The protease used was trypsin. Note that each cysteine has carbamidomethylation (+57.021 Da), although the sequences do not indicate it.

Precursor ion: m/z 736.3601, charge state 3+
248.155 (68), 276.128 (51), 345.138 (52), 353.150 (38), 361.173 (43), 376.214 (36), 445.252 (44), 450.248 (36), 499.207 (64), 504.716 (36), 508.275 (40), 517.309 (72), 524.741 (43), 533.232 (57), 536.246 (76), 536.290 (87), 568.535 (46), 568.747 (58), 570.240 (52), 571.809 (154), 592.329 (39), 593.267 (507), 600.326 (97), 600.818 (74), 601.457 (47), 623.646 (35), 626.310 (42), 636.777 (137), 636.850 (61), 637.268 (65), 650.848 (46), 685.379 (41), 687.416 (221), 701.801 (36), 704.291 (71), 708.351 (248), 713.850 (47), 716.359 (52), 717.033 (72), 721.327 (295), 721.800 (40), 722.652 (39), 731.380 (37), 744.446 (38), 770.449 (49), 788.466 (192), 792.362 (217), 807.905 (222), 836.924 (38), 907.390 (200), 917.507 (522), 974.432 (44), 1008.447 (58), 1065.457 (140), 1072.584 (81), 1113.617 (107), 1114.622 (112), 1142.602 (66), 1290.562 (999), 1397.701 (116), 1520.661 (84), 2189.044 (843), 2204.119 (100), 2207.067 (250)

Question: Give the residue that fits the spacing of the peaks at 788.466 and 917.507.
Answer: Difference 129.041, in line with glutamate (E) (residue mass 129.043).

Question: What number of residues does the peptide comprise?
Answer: Number of residues: 22.

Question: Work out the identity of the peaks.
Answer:
y13: 1290.562
b9: 917.507
y5: 593.267
y6: 721.327
parent: 2207.067
b15²⁺: 708.351
b17²⁺: 807.905
b7: 687.416
y7: 792.362
y8: 907.390
b8: 788.466
b12²⁺: 571.809
y10: 1065.457
y13-H2O²⁺: 636.777
b15-H2O: 1397.701
a12: 1114.622
b13²⁺: 600.326
b11²⁺: 536.290
y15: 1520.661
y4: 536.246
b5: 517.309
y6-NH3: 704.291
y2: 248.155
b12: 1142.602
y13-NH3²⁺: 637.268
y11²⁺: 568.747
y9: 1008.447
y10²⁺: 533.232
int. AGTD: 345.138
b8-H2O: 770.449
b14²⁺: 650.848
y20-H2O²⁺: 974.432
y6²⁺: 361.173
y3: 376.214
y9²⁺: 504.716
y14-NH3²⁺: 701.801
b9-H2O²⁺: 450.248

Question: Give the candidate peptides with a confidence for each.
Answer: KIGAFGLTEPGAGTDAQGCQTK
Reliability: 99%

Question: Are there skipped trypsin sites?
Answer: After K1; 1 in total.